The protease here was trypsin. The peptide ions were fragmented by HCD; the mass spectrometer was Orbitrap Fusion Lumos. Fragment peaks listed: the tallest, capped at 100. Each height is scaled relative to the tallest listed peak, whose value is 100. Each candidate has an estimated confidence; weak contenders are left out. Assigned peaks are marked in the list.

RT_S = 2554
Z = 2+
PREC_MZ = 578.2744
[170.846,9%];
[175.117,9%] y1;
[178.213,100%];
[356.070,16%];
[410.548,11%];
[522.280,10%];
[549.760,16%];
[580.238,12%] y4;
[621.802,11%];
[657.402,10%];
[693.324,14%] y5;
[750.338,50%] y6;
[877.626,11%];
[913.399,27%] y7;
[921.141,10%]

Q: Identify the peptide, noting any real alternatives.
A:
1) K(+114.04)YGLNMC(+57.02)R (0.99)

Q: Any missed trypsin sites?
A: None.

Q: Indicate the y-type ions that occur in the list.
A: y1, y4, y5, y6 and y7.

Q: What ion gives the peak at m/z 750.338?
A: Assignment for m/z 750.338: y6, i.e. the last 6 residues (GLNMCR), charge 1+.

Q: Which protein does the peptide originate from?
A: Small ribosomal subunit protein uS14 (RPS29, P62273), residues 33 to 40.